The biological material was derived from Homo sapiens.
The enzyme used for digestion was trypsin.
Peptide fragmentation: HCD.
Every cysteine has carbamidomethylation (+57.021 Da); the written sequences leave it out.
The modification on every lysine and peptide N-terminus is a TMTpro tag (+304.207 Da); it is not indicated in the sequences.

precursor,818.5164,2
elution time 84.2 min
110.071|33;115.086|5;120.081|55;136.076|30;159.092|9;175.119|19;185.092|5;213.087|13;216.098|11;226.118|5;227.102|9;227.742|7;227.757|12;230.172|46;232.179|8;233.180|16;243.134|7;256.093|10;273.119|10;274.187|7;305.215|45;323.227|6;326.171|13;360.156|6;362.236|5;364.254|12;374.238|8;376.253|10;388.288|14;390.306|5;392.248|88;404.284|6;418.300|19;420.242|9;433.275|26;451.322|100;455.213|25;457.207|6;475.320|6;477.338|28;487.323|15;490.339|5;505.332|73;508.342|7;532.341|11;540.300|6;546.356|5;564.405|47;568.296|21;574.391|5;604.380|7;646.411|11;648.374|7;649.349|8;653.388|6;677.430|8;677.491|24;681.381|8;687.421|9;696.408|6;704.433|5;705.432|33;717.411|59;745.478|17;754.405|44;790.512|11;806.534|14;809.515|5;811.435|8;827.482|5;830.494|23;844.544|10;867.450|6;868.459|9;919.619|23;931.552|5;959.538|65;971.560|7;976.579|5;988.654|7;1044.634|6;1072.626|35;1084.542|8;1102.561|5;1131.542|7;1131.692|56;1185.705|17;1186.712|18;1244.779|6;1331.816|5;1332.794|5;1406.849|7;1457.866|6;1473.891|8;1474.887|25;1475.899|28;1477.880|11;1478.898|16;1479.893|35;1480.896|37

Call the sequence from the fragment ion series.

With a charge of 2+, the precursor at m/z 818.5164 amounts to 1635.018 Da as a neutral molecule.

Stepping through the y ions from the C-terminus, beginning from water plus a proton (19.018):
y1 451.322: +432.304 = K(+304.21)
y2 564.405: +113.083 = L/I
y3 677.491: +113.086 = L/I
y4 806.534: +129.043 = E
y5 919.619: +113.085 = L/I
y7 1131.692: +212.073 = maybe D + P; order not shown
y8 1244.779: +113.087 = L/I
From the final y ion to the whole peptide (MH+): 391.25 = S with the terminal +304.21

b ions, from the N-terminus, starting at a proton (1.007):
b1 392.248: +391.241 = S with the terminal +304.21
b2 505.332: +113.084 = L/I
b4 717.411: +212.079 = maybe D + P; order not shown
b5 830.494: +113.083 = L/I
b6 959.538: +129.044 = E
b7 1072.626: +113.088 = L/I
b8 1185.705: +113.079 = L/I
End of the b ladder to MH+ - H2O: 432.31 = K(+304.21)

The steps fix SL<212.079>LELLK, where a mass stands for residues that they leave open. Each L may be isoleucine.

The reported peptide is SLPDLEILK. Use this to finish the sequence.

Gap 212.079 -> PD (212.080)
Calculated mass 1635.010 Da; observed 1635.018 Da.

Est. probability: 99%
Peak annotations: y1 451.322; b1 392.248; b2 505.332; b6 959.538; b4 717.411; y7 1131.692; y2 564.405; whole tag 305.215; b7 1072.626; a2 477.338; internal PDLE 455.213; y3 677.491; y5 919.619; b5 830.494; internal PDLEI 568.296; b8 M+1 1186.712; b8 1185.705; b2-H2O 487.323; y4 806.534; internal LPD 326.171; internal PD 213.087; a1 364.254; internal PDLEIL 681.381; internal LE 243.134; y8 1244.779; a7 1044.634; precursor-H2O^2 809.515; internal PD-CO 185.092; a3 574.391